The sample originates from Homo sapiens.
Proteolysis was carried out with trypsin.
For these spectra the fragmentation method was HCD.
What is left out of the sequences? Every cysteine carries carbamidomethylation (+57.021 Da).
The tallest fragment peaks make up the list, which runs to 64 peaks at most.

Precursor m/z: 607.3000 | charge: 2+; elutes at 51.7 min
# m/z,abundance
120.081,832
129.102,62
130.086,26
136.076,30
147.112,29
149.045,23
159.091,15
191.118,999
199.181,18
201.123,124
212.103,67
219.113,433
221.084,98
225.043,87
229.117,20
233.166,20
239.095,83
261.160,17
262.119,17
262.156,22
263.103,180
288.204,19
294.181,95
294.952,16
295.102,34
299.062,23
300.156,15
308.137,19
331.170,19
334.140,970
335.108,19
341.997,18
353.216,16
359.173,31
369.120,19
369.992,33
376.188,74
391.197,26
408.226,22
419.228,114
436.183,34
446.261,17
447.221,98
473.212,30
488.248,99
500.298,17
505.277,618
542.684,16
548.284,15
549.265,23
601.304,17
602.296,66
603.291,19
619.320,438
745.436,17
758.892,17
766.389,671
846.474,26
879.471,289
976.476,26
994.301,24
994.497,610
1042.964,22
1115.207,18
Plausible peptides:
#1 AFDLFNPNFK selected as M+1: high
Modifications: none
Elemental formula: C59H81N13O15
Share of listed intensity explained: 88%
Cleavages seen: 8 of 9
Source protein: Small ribosomal subunit protein mS23 (MRPS23, Q9Y3D9)
Residues: 84-93
Protein's organism: Homo sapiens
Precursor neutral mass: 1212.585 Da (M+1 peak)
Order taken from the database: A1-F2
Peak assignments: 147.112 (y1), 294.181 (y2), 408.226 (y3), 505.277 (y4), 619.320 (y5), 766.389 (y6), 879.471 (y7), 994.497 (y8), 219.113 (b2), 334.140 (b3), 447.221 (b4), 129.102 (y1-H2O), 130.086 (y1-NH3), 391.197 (y3-NH3), 488.248 (y4-NH3), 602.296 (y5-NH3), 191.118 (a2), 419.228 (a4), 201.123 (int(DL-CO)), 212.103 (int(NP)), 229.117 (int(DL)), 233.166 (int(LF-CO)), 261.160 (int(LF)), 262.119 (int(FN)), 263.103 (int(FD)), 359.173 (int(FNP)), 376.188 (int(FDL)), 473.212 (int(FNPN)), 120.081 (imm. F)